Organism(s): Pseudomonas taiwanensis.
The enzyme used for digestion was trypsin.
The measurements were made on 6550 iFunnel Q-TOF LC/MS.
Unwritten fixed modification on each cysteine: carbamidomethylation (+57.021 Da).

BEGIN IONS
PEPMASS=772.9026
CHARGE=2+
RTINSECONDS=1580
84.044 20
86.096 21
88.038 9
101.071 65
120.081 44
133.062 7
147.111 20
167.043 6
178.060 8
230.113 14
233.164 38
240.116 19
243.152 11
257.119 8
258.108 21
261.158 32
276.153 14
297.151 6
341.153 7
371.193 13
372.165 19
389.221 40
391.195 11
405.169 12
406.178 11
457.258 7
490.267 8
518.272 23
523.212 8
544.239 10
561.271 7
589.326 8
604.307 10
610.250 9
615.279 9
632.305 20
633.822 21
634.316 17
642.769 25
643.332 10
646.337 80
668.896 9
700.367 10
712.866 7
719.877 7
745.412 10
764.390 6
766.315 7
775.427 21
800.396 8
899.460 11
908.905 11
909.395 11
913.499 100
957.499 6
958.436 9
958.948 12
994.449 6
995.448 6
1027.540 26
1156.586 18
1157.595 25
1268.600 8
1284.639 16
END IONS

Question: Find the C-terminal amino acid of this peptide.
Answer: Lysine, i.e. K.

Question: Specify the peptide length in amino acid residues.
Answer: 14 residues.

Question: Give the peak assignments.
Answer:
| m/z | ion |
|---|---|
| 147.111 | y1+ |
| 276.153 | y2+ |
| 518.272 | y4+ |
| 589.326 | y5+ |
| 646.337 | y6+ |
| 745.412 | y7+ |
| 913.499 | y9+ |
| 457.258 | y9++ |
| 1284.639 | y12+ |
| 261.158 | b2+ |
| 389.221 | b3+ |
| 632.305 | b5+ |
| 800.396 | b7+ |
| 899.460 | b8+ |
| 1027.540 | b10+ |
| 1156.586 | b11+ |
| 633.822 | y12-H2O++ |
| 634.316 | y12-NH3++ |
| 243.152 | b2-H2O+ |
| 615.279 | b5-NH3+ |
| 233.164 | a2+ |
| 604.307 | a5+ |
| 764.390 | precursor-NH3++ |
| 230.113 | internal QE-CO |
| 258.108 | internal QE |
| 371.193 | internal LQE |
| 84.044 | imm. E-H2O |
| 86.096 | imm. L/I |
| 101.071 | imm. Q |
| 120.081 | imm. F |
| 1157.595 | b11+ iso1 |

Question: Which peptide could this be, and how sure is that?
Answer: FLQENPAVGAEIEK
ID confidence: very high, 99%